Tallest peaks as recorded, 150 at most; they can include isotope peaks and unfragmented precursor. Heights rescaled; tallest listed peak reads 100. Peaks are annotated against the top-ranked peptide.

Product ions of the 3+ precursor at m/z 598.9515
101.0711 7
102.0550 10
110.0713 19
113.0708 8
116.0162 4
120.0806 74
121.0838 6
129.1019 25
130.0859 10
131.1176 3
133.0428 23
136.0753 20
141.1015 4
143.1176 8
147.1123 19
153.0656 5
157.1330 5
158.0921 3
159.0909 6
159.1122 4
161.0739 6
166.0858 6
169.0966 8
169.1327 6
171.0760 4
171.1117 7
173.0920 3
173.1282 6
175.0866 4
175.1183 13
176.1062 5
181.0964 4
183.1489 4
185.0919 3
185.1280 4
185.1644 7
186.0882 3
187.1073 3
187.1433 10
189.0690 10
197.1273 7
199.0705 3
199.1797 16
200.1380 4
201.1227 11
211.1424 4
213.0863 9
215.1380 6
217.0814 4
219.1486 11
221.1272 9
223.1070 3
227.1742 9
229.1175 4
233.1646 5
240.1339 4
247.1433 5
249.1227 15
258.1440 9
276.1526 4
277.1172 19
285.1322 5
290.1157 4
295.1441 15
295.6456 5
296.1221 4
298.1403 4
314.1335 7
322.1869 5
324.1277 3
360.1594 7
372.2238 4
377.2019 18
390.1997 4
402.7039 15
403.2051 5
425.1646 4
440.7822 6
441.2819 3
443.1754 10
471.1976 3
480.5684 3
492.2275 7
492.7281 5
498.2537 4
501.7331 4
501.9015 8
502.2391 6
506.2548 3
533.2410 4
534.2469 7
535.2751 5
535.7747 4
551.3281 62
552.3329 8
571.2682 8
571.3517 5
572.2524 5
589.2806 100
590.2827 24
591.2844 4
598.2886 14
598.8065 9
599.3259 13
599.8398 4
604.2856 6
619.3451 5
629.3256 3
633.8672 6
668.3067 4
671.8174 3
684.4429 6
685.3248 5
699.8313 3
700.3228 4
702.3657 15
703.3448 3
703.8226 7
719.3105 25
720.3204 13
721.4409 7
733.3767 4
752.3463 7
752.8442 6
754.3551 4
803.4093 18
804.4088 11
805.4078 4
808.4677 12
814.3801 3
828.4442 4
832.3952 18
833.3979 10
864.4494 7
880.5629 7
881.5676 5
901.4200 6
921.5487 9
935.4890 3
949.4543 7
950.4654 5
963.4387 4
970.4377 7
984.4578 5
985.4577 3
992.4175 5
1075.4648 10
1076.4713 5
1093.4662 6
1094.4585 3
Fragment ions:
102.0550 → immonium E
110.0713 → immonium H
120.0806 → immonium F
121.0838 → immonium F isotope
129.1019 → y1-H2O
130.0859 → y1-NH3
133.0428 → immonium C(cam)
147.1123 → y1
183.1489 → internal LP-CO
185.0919 → internal PD-CO
187.1433 → internal TL-CO
197.1273 → internal TL-H2O
199.0705 → internal DT-H2O
201.1227 → internal DI-CO
211.1424 → internal LP
213.0863 → internal PD
215.1380 → internal TL
217.0814 → internal DT
221.1272 → a2
229.1175 → internal DI
249.1227 → b2
258.1440 → y2-H2O
276.1526 → y2
285.1322 → internal FH
295.1441 → y5++
295.6456 → y5++ isotope
296.1221 → internal PDT-H2O
314.1335 → internal PDT
324.1277 → internal HAD
360.1594 → b6++
377.2019 → y3
443.1754 → internal PDTE
471.1976 → internal FHAD
492.2275 → y4
571.2682 → y5-H2O
572.2524 → y5-NH3
589.2806 → y5
590.2827 → y5 isotope
591.2844 → y5 2nd isotope
604.2856 → b5
700.3228 → y12++
702.3657 → y6
719.3105 → b6
720.3204 → b6 isotope
803.4093 → y7
804.4088 → y7 isotope
805.4078 → y7 2nd isotope
814.3801 → b7-H2O
832.3952 → b7
833.3979 → b7 isotope
963.4387 → y8
992.4175 → b8
1075.4648 → b9-H2O
1076.4713 → b9-H2O isotope
1093.4662 → b9
Interpretation: FTFHADIC[+57.0215]TLPDTEK
Certainty: 0.99
Next best: nothing close
Modified residues: carbamidomethylation on C8 | Monoisotopic mass: 1793.8294 Da | Cleavages seen: 12 of 14 | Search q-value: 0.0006 | Source protein: Albumin (ALB, P02769) | Protein's organism: Bos taurus | Neutral mass: 1793.833 Da

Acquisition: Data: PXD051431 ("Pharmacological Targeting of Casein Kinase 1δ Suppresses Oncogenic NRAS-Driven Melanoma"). Organism of origin: Homo sapiens. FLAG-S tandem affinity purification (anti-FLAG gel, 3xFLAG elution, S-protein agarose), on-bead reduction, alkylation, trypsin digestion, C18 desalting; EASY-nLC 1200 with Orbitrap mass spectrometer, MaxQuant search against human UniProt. The sample: material: cells; treatment: bait: FLAG-S-USP46; extract: tandem affinity purification (anti-FLAG then S-protein). Cleaved with trypsin. Instrument and fragmentation method: Q Exactive, HCD.